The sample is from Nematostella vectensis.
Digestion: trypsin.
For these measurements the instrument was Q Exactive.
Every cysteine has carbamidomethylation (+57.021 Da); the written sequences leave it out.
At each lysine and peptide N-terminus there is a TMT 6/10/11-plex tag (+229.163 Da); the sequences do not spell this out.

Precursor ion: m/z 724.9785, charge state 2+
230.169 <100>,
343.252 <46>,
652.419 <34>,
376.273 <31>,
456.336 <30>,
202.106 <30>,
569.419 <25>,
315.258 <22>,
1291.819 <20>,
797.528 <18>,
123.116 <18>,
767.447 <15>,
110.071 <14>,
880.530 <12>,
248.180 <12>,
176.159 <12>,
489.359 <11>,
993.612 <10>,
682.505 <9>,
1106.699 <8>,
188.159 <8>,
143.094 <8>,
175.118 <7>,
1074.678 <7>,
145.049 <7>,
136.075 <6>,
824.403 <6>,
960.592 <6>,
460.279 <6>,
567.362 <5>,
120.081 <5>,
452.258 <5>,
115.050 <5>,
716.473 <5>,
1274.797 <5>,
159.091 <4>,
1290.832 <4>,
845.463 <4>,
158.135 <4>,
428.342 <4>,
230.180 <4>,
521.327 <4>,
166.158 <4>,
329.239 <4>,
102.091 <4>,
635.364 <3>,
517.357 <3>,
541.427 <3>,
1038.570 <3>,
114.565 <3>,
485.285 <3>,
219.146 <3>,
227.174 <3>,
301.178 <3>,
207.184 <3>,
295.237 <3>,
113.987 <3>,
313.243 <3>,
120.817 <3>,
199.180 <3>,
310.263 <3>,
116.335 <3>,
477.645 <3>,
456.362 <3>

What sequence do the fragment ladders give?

Precursor record: m/z 724.9785 | charge 2+ | neutral mass 1447.942 Da.

Beginning at water plus a proton (19.018), read the y ions from the C-terminus:
y1 376.273: +357.255 = K(+229.16)
y2 489.359: +113.086 = L/I
y3 652.419: +163.060 = Y
y4 767.447: +115.028 = D
y5 880.530: +113.083 = L/I
y6 993.612: +113.082 = L/I
y7 1106.699: +113.087 = L/I
From the final y ion to the whole peptide (MH+): 342.25 = L/I with the terminal +229.16

b series, read from the N-terminus, beginning at a proton (1.007):
b1 343.252: +342.245 = L/I with the terminal +229.16
b2 456.336: +113.084 = L/I
b3 569.419: +113.083 = L/I
b4 682.505: +113.086 = L/I
b5 797.528: +115.023 = D
b6 960.592: +163.064 = Y
From the last b ion to the whole peptide (MH+, less water): 470.35 = possibly K(+229.16) + L/I

The matched peptide reads LLLIDYLK and has a calculated mass of 1447.942 Da. The masses do not tell L from I, so that choice is not read from the ladders.

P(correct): 0.99
Assignments:
imm Y	136.075
LL-CO internal	199.180
LL internal	227.174
intact tag	230.169
a1	315.258
b1	343.252
y1	376.273
a2	428.342
b2	456.336
y2	489.359
a3	541.427
b3	569.419
y3	652.419
b4	682.505
y4	767.447
b5	797.528
y5	880.530
b6	960.592
y6	993.612
y7	1106.699